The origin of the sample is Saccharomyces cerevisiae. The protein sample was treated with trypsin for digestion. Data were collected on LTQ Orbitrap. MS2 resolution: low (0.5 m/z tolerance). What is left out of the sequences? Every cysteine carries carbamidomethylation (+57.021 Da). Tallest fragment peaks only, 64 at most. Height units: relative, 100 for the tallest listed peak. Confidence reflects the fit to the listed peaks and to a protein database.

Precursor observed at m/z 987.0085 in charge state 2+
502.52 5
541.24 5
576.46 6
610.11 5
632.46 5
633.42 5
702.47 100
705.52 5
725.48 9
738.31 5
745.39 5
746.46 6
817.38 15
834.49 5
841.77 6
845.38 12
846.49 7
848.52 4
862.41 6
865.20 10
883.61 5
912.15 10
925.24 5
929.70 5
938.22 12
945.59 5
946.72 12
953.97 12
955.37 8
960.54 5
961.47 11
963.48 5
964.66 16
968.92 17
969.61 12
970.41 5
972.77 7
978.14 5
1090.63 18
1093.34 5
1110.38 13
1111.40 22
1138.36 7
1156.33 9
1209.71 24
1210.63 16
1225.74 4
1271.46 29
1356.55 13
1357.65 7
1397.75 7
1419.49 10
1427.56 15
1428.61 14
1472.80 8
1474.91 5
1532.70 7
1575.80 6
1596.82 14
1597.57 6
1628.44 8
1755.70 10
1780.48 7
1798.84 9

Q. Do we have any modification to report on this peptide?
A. Negative.

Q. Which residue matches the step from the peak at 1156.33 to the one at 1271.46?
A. That is a gap of 115.13, so it matches aspartate (D) (residue mass 115.03).

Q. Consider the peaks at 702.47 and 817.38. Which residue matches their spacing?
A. That is a gap of 114.91, so it matches aspartate (D) (residue mass 115.03).

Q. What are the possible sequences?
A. NNLVIDTILCDPPYGIR [99%]

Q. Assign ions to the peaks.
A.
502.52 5 ?
541.24 5 ?
576.46 6 ?
610.11 5 ?
632.46 5 ?
633.42 5 ?
702.47 100 y(6)
705.52 5 ?
725.48 9 ?
738.31 5 ?
745.39 5 ?
746.46 6 ?
817.38 15 y(7)
834.49 5 ?
841.77 6 ?
845.38 12 ?
846.49 7 ?
848.52 4 ?
862.41 6 ?
865.20 10 ?
883.61 5 b(8)
912.15 10 ?
925.24 5 ?
929.70 5 ?
938.22 12 ?
945.59 5 ?
946.72 12 ?
953.97 12 ?
955.37 8 ?
960.54 5 ?
961.47 11 ?
963.48 5 ?
964.66 16 ?
968.92 17 ?
969.61 12 ?
970.41 5 ?
972.77 7 ?
978.14 5 prec-H2O++
1090.63 18 y(9)
1093.34 5 ?
1110.38 13 ?
1111.40 22 ?
1138.36 7 ?
1156.33 9 b(10)
1209.71 24 ?
1210.63 16 ?
1225.74 4 ?
1271.46 29 b(11)
1356.55 13 ?
1357.65 7 ?
1397.75 7 ?
1419.49 10 y(12)
1427.56 15 ?
1428.61 14 ?
1472.80 8 ?
1474.91 5 ?
1532.70 7 y(13)
1575.80 6 ?
1596.82 14 ?
1597.57 6 ?
1628.44 8 ?
1755.70 10 ?
1780.48 7 ?
1798.84 9 b(16)

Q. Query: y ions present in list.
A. y6, y7, y9, y12 and y13.